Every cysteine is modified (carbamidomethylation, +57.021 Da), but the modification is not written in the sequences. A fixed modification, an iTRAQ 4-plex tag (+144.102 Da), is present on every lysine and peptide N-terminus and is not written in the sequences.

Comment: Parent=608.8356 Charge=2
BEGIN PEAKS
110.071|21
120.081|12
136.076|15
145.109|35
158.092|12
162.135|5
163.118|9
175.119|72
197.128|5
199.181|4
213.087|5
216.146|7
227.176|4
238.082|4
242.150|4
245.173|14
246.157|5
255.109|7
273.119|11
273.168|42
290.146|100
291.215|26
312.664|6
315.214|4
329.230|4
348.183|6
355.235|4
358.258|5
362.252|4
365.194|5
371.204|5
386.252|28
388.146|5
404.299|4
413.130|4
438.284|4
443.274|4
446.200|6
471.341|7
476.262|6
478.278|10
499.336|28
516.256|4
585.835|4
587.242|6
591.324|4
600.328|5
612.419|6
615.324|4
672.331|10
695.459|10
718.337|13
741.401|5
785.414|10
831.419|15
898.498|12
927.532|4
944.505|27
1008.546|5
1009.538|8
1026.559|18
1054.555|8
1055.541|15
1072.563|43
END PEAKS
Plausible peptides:
- QIIIEAN[Deamidated]DR | 99%
Calculated mass: 1215.6581 Da
Precursor mass error: -1.2 ppm
Backbone bonds with an ion: 6 of 8
Protein match: Spermatogenesis-defective protein 39 homolog (Vipas39, Q8BGQ1)
Position in protein: 298-306
Annotated peaks:
BEGIN PEAKS
110.071|21 "unassigned"
120.081|12 "unassigned"
136.076|15 "unassigned"
145.109|35 "whole tag"
158.092|12 "y1-NH3"
162.135|5 "unassigned"
163.118|9 "unassigned"
175.119|72 "y1"
197.128|5 "unassigned"
199.181|4 "internal II-CO"
213.087|5 "unassigned"
216.146|7 "unassigned"
227.176|4 "internal II"
238.082|4 "unassigned"
242.150|4 "unassigned"
245.173|14 "a1"
246.157|5 "unassigned"
255.109|7 "unassigned"
273.119|11 "y2-NH3"
273.168|42 "b1"
290.146|100 "y2"
291.215|26 "unassigned"
312.664|6 "unassigned"
315.214|4 "unassigned"
329.230|4 "unassigned"
348.183|6 "unassigned"
355.235|4 "unassigned"
358.258|5 "a2"
362.252|4 "unassigned"
365.194|5 "unassigned"
371.204|5 "unassigned"
386.252|28 "b2"
388.146|5 "y3-NH3"
404.299|4 "unassigned"
413.130|4 "unassigned"
438.284|4 "unassigned"
443.274|4 "unassigned"
446.200|6 "unassigned"
471.341|7 "a3"
476.262|6 "unassigned"
478.278|10 "unassigned"
499.336|28 "b3"
516.256|4 "unassigned"
585.835|4 "unassigned"
587.242|6 "y5-H2O"
591.324|4 "unassigned"
600.328|5 "precursor-NH3²⁺"
612.419|6 "b4"
615.324|4 "unassigned"
672.331|10 "unassigned"
695.459|10 "unassigned"
718.337|13 "y6"
741.401|5 "unassigned"
785.414|10 "unassigned"
831.419|15 "y7"
898.498|12 "unassigned"
927.532|4 "b7"
944.505|27 "y8"
1008.546|5 "unassigned"
1009.538|8 "unassigned"
1026.559|18 "unassigned"
1054.555|8 "unassigned"
1055.541|15 "unassigned"
1072.563|43 "unassigned"
END PEAKS

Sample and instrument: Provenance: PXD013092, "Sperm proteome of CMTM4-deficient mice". The sample analysed here came from Mus musculus. Proteins were cut into peptides with trypsin. Acquisition was done on Q Exactive.